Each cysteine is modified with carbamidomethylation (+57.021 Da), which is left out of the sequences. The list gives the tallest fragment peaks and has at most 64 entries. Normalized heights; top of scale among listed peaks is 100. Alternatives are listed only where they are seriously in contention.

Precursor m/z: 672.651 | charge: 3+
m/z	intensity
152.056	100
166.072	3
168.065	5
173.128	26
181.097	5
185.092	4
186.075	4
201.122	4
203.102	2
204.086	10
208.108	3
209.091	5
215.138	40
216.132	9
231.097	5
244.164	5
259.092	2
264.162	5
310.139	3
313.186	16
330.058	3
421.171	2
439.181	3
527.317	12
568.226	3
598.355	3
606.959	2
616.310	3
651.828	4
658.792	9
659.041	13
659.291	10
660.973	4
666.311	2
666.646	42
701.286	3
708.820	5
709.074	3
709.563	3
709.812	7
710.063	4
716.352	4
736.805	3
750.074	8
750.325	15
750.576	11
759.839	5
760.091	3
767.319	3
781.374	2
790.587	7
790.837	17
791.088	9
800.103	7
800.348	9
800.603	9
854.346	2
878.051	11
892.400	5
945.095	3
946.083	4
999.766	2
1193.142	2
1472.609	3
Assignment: QPTEEEASSKEDSAPSKPV
How sure: 0.90
Theoretical neutral mass: 2014.9331 Da
Intensity explained: 30%
Cleavages seen: 6 of 18
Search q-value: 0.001
Measured neutral mass: 2014.931 Da
Fragment matches: 215.138 = y2; 527.317 = y5; 264.162 = y5^2; 598.355 = y6; 616.310 = y12^2; 651.828 = y13^2; 716.352 = y14^2; 208.108 = b2-H2O; 209.091 = b2-NH3; 310.139 = b3-NH3; 439.181 = b4-NH3; 568.226 = b5-NH3; 767.319 = b7-H2O; 854.346 = b8-H2O; 701.286 = b13-NH3^2; 1472.609 = b14-NH3; 736.805 = b14-NH3^2; 892.400 = b17-H2O^2; 666.646 = p-H2O^3; 313.186 = internal PSK

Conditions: Digestion: trypsin. The data were collected using HCD fragmentation.